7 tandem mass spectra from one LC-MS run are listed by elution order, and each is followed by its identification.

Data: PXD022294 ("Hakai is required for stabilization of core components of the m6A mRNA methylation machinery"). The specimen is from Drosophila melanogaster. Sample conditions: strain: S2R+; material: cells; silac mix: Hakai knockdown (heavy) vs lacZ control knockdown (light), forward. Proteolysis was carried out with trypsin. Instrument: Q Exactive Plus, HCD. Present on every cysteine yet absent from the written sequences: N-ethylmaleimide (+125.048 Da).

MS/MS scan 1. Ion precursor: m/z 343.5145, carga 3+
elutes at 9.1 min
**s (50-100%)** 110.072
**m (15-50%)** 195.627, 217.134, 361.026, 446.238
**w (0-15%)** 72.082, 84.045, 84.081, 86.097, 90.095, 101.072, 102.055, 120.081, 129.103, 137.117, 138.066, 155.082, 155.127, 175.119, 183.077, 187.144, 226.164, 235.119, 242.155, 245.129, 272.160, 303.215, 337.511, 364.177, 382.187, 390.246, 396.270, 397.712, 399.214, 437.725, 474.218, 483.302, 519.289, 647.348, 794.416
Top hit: HPFQESKR
Chance of being right: 0.99
Precursor error: +1.7 ppm
Residues whose order the peaks leave open: none
What each peak is:
175.119 → y1
303.215 → y2
390.246 → y3
195.627 → y3 2+
519.289 → y4
647.348 → y5
794.416 → y6
397.712 → y6 2+
446.238 → y7 2+
235.119 → b2
382.187 → b3
437.725 → y7-NH3 2+
364.177 → b3-H2O
337.511 → precursor-H2O 3+
217.134 → internal PF-CO
245.129 → internal PF
84.045 → immonium E-H2O
84.081 → immonium K-NH3
101.072 → immonium Q
102.055 → immonium E
110.072 → immonium H
120.081 → immonium F

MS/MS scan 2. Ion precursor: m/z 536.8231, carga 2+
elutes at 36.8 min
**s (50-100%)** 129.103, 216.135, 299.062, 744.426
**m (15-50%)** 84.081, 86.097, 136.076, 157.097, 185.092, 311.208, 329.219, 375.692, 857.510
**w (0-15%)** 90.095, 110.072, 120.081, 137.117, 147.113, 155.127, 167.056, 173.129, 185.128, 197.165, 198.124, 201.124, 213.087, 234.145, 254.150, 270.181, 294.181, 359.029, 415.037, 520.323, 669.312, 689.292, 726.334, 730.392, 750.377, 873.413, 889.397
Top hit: SKLPNSVLSK
Chance of being right: 0.90
Precursor error: +2.6 ppm
Residues whose order the peaks leave open: S1-K2, P4-L8
What each peak is:
147.113 → y1
234.145 → y2
744.426 → y7
857.510 → y8
216.135 → b2
329.219 → b3
129.103 → y1-H2O
198.124 → b2-H2O
311.208 → b3-H2O
173.129 → internal LS-CO
201.124 → internal LS
84.081 → immonium K-NH3
86.097 → immonium L/I

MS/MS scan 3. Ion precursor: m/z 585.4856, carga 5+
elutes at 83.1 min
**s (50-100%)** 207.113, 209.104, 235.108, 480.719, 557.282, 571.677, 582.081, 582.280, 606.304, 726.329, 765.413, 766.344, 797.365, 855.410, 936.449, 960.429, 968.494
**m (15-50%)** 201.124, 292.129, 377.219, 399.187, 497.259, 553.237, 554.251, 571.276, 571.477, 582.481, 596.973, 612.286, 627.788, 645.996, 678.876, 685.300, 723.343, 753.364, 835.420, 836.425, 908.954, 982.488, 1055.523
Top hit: AHENTLGIKPEHGGLDFFYANDNHAR
Chance of being right: 0.99
Precursor error: +4.1 ppm
Residues whose order the peaks leave open: E3-T5, K9-L15, N23-R26
What each peak is:
497.259 → y4
612.286 → y5
726.329 → y6
797.365 → y7
399.187 → y7 2+
960.429 → y8
480.719 → y8 2+
554.251 → y9 2+
627.788 → y10 2+
685.300 → y11 2+
753.364 → y20 3+
571.276 → y25 5+
209.104 → b2
553.237 → b5
723.343 → b7
836.425 → b8
835.420 → b16 2+
557.282 → b16 3+
908.954 → b17 2+
606.304 → b17 3+
982.488 → b18 2+
582.081 → precursor-NH3 5+
207.113 → internal YA-CO
235.108 → internal YA
571.477 → y25 5+ M+1
571.677 → y25 5+ M+2
582.280 → precursor-NH3 5+ M+1
582.481 → precursor-NH3 5+ M+2

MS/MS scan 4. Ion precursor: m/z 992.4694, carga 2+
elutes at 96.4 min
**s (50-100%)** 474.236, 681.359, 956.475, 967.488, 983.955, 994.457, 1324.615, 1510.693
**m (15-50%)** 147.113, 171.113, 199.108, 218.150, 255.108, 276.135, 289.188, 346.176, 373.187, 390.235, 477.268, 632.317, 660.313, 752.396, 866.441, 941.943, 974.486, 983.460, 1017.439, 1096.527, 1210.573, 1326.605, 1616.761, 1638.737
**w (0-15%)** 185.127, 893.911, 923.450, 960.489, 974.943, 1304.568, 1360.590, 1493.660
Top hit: TPFQWNNETNAGFSTAAK
Chance of being right: 0.99
Precursor error: +6.0 ppm
Residues whose order the peaks leave open: none
What each peak is:
147.113 → y1
218.150 → y2
289.188 → y3
390.235 → y4
477.268 → y5
681.359 → y7
752.396 → y8
866.441 → y9
967.488 → y10
1096.527 → y11
1210.573 → y12
1324.615 → y13
1510.693 → y14
941.943 → y17 2+
199.108 → b2
346.176 → b3
474.236 → b4
660.313 → b5
1017.439 → b8
1360.590 → b12
1493.660 → y14-NH3
171.113 → a2
632.317 → a5
983.460 → precursor-H2O 2+
983.955 → precursor-NH3 2+
276.135 → internal FQ
373.187 → internal PFQ

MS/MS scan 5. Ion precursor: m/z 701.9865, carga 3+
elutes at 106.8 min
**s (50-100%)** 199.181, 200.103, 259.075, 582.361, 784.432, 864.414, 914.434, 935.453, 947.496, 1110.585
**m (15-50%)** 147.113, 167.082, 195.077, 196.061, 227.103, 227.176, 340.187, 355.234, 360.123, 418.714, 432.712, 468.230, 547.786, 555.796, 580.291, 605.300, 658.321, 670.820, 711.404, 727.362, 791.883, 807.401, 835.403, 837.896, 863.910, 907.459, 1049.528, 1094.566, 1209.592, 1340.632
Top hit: EM[Oxidation]TGSELMDFYSTHAQLK
Chance of being right: 0.99
Precursor error: +4.2 ppm
Residues whose order the peaks leave open: E1-M2, S12-L17
What each peak is:
147.113 → y1
784.432 → y7
947.496 → y8
1094.566 → y9
547.786 → y9 2+
1209.592 → y10
605.300 → y10 2+
1340.632 → y11
670.820 → y11 2+
727.362 → y12 2+
791.883 → y13 2+
835.403 → y14 2+
863.910 → y15 2+
914.434 → y16 2+
259.075 → b2-H2O
360.123 → b3-H2O
864.414 → y15 2+ M+1

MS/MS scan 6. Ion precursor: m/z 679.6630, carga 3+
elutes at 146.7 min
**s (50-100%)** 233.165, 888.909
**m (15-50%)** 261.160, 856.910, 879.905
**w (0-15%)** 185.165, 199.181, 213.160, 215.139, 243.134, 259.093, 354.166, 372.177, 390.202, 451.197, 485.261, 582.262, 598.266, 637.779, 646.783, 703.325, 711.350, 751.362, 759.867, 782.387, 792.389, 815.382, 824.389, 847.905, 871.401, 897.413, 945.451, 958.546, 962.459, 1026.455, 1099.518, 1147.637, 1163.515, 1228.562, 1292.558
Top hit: FIEELIEHEDALFM[Oxidation]ER
Chance of being right: 0.99
Precursor error: +5.4 ppm
Residues whose order the peaks leave open: M14-R16
What each peak is:
451.197 → y3
598.266 → y4
711.350 → y5
782.387 → y6
897.413 → y7
1026.455 → y8
1163.515 → y9
582.262 → y9 2+
1292.558 → y10
646.783 → y10 2+
703.325 → y11 2+
759.867 → y12 2+
824.389 → y13 2+
888.909 → y14 2+
945.451 → y15 2+
261.160 → b2
390.202 → b3
962.459 → y8-CH4SO
1099.518 → y9-CH4SO
1228.562 → y10-CH4SO
637.779 → y10-H2O 2+
792.389 → y13-CH4SO 2+
815.382 → y13-H2O 2+
856.910 → y14-CH4SO 2+
879.905 → y14-H2O 2+
233.165 → a2
215.139 → internal IE-CO
243.134 → internal IE
259.093 → internal EE
354.166 → internal IEE-H2O
372.177 → internal IEE
485.261 → internal IEEL

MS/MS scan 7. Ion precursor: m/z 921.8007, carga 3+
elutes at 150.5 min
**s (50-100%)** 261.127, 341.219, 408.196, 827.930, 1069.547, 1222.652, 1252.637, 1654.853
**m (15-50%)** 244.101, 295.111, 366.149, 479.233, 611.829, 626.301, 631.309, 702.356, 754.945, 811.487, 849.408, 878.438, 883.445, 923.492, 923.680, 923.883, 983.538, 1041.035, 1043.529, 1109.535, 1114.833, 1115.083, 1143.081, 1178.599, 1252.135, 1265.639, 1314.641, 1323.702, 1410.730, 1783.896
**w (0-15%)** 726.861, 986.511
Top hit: IM[Oxidation]FAFGPSLEPFSTPECVISKPPK
Chance of being right: 0.90
Precursor error: +3.7 ppm
Residues whose order the peaks leave open: I1-M2, P7-L9, P11-F12, P15-K21, P22-K24
What each peak is:
341.219 → y3
1222.652 → y10
611.829 → y10 2+
1323.702 → y11
1410.730 → y12
1654.853 → y14
827.930 → y14 2+
1783.896 → y15
1041.035 → y18 2+
1069.547 → y19 2+
1143.081 → y20 2+
1178.599 → y21 2+
1252.135 → y22 2+
261.127 → b2
408.196 → b3
479.233 → b4
626.301 → b5
1109.535 → b10
883.445 → y15-H2O 2+
295.111 → internal M[Oxidation]F
366.149 → internal M[Oxidation]FA
1252.637 → y22 2+ M+1